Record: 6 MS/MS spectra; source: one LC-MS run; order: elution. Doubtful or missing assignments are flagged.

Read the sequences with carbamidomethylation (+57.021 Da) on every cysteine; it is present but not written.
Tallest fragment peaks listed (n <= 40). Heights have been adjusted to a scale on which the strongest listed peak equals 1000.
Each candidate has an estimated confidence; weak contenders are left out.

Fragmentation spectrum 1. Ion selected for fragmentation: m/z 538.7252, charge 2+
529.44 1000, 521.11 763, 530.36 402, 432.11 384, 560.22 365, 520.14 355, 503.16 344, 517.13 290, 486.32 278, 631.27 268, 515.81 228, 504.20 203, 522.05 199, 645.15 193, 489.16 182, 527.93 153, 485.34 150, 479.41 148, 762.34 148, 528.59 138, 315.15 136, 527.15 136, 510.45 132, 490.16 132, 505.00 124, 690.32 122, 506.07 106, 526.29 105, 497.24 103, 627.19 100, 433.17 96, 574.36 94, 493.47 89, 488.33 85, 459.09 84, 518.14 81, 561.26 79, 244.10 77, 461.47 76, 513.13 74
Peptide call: GPCMAGAPCR
Probability correct: 99%
Modified residues: only the fixed ones
Chemical formula: C41H69N15O13S3
Calculated monoisotopic mass: 1075.4361 Da
Share of listed intensity explained: 46%
Measured neutral mass: 1075.436 Da
Order not shown by the fragments: G1-P2, P8-R10
Assignments:
432.11 → y(3)+
503.16 → y(4)+
560.22 → y(5)+
631.27 → y(6)+
762.34 → y(7)+
461.47 → y(8)++
315.15 → b(3)+
517.13 → b(5)+
645.15 → b(7)+
627.19 → b(7)-H2O+
489.16 → a(5)+
529.44 → p-H2O++
433.17 → y(3)+ 13C
518.14 → b(5)+ 13C
561.26 → y(5)+ 13C

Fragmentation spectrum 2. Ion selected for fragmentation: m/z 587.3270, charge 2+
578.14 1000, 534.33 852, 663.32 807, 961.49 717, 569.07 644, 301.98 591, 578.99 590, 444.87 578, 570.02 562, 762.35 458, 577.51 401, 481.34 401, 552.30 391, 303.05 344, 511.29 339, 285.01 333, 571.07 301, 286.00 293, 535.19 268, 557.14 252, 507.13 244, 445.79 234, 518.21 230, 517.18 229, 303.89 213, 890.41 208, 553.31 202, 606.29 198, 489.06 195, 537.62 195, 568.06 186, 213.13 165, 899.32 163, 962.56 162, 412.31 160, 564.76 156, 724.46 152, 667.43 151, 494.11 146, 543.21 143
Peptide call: IVAQVGVGDTSK
Probability correct: 99%
Modified residues: none
Chemical formula: C50H88N14O18
Calculated monoisotopic mass: 1172.6401 Da
Share of listed intensity explained: 37%
Measured neutral mass: 1172.639 Da
Order not shown by the fragments: I1-V2, D9-K12
Assignments:
507.13 → y(5)+
606.29 → y(6)+
663.32 → y(7)+
762.35 → y(8)+
890.41 → y(9)+
961.49 → y(10)+
481.34 → y(10)++
213.13 → b(2)+
412.31 → b(4)+
511.29 → b(5)+
667.43 → b(7)+
724.46 → b(8)+
578.14 → p-H2O++
962.56 → y(10)+ 13C

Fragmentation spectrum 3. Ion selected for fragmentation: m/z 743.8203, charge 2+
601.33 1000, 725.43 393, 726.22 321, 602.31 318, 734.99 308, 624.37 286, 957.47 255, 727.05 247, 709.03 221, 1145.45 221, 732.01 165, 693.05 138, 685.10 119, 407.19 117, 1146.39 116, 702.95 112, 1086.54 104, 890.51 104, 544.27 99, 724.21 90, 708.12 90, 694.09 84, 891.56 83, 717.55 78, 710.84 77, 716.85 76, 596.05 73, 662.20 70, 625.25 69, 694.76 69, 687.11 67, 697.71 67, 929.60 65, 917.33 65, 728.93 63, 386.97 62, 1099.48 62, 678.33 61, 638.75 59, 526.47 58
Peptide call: NGGIDTEDDYPYK
Probability correct: 90%
Modified residues: none
Chemical formula: C64H91N15O26
Calculated monoisotopic mass: 1485.6260 Da
Share of listed intensity explained: 15%
Measured neutral mass: 1485.626 Da
Order not shown by the fragments: N1-I4, D5-D8, P11-K13
Assignments:
407.19 → y(3)+
685.10 → y(5)+
1145.45 → y(9)+
917.33 → b(9)+
734.99 → p-H2O++
1146.39 → y(9)+ 13C

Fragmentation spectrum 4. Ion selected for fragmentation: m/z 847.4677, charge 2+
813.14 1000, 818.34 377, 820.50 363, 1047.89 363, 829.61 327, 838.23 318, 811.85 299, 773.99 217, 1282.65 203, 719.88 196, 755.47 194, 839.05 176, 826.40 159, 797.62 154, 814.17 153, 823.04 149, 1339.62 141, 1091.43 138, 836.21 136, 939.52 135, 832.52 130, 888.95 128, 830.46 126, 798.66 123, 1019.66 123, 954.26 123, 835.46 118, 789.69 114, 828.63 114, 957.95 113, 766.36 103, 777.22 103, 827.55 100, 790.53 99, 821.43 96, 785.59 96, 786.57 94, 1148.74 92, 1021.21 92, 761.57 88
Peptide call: LAAVGPFVTYGFPNLK
Probability correct: 90%
Modified residues: none
Chemical formula: C83H124N18O20
Calculated monoisotopic mass: 1692.9239 Da
Share of listed intensity explained: 20%
Measured neutral mass: 1692.921 Da
Order not shown by the fragments: L1-A3, P6-V8, T9-Y10, G11-K16
Assignments:
939.52 → y(8)+
1282.65 → y(11)+
1339.62 → y(12)+
719.88 → y(13)++
755.47 → b(8)+
1019.66 → b(10)+
820.50 → y(7)-H2O+
821.43 → y(7)-H2O+ 13C

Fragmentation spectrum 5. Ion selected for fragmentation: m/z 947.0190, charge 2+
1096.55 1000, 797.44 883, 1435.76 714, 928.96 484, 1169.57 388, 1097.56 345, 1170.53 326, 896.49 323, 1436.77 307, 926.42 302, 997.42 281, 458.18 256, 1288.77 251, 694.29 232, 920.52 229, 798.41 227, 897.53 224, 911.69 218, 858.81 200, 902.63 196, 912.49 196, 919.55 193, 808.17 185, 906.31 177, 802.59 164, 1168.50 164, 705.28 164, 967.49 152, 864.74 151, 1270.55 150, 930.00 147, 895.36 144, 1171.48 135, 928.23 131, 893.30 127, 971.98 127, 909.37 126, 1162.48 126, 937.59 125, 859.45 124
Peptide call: VVVLNSGGGIAEPLEPALSA
Probability correct: 60%
Measured neutral mass: 1892.023 Da
Assignments:
458.18 → y(5)+
797.44 → y(8)+
926.42 → y(9)+
997.42 → y(10)+
896.49 → b(10)+
967.49 → b(11)+
1096.55 → b(12)+
1435.76 → b(15)+
909.37 → y(9)-NH3+
1288.77 → b(14)-H2O+
798.41 → y(8)+ 13C
897.53 → b(10)+ 13C
1097.56 → b(12)+ 13C
1436.77 → b(15)+ 13C

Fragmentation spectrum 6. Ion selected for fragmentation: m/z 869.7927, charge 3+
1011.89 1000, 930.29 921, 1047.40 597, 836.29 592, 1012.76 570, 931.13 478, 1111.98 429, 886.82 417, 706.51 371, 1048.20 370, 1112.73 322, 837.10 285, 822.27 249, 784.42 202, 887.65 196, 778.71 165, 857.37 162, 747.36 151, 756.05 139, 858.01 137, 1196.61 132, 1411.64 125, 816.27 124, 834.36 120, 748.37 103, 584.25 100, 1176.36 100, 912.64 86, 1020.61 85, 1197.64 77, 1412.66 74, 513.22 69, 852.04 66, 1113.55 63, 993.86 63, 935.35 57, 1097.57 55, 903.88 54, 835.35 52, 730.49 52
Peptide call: GAIVNIGSGAASVVPSDPLYSVYAATK
Probability correct: 60%
Measured neutral mass: 2606.356 Da
Assignments:
1112.73 → y(10)+
1411.64 → y(13)+
706.51 → y(13)++
756.05 → y(14)++
1020.61 → y(21)++
1097.57 → b(13)+
1196.61 → b(14)+
935.35 → b(20)++
822.27 → b(10)-H2O+
747.36 → y(14)-NH3++ or y(14)-H2O++
1113.55 → y(10)+ 13C
1197.64 → b(14)+ 13C
1412.66 → y(13)+ 13C

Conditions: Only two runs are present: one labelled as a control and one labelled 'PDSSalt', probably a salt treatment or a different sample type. Proteolysis was carried out with trypsin. The fragments were produced by CID. Expect fragment mass errors of up to 0.5 m/z.